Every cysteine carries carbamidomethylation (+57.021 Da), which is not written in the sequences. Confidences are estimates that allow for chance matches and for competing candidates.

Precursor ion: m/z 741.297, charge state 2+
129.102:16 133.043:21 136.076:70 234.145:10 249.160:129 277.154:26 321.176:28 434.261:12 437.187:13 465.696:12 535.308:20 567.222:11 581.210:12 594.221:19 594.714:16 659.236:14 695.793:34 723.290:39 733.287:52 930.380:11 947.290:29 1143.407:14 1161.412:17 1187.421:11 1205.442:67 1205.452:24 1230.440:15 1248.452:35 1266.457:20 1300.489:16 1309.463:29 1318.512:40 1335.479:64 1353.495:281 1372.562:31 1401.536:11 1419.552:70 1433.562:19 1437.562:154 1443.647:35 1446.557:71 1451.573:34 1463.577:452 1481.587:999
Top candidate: YICDNQDTISSK plus a calcium ion in place of two protons (+37.947 Da), site not determined
Confidence in the match: 90%
Competing matches: -
Protein: Albumin (ALB, P02769)
Residues: 286-297
Peak labels:
  129.102 y1-18
  133.043 immonium C(cam)
  136.076 immonium Y
  234.145 y2
  249.160 a2
  277.154 b2
  321.176 y3
  434.261 y4
  437.187 b3
  465.696 y8^2
  535.308 y5
  594.221 y10-18^2
  594.714 y10-17^2
  930.380 y8
  947.290 b7
  1143.407 b9-18
  1161.412 b9
  1187.421 y10-18
  1205.442 y10
  1230.440 b10-18
  1248.452 b10
  1318.512 y11
  1335.479 b11
  1481.587 p

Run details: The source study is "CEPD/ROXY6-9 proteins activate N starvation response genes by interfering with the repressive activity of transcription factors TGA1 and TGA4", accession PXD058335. In terms of species, the sample is from Arabidopsis thaliana. Sample details: strain: Col-0; material: root; treatment: biotin 150 µM, 1 h; extract: streptavidin pull-down of biotinylated proteins. Peptides were produced with trypsin as the protease. The data come from Q Exactive HF. The software merged each recognised isotope cluster into one peak at charge 1.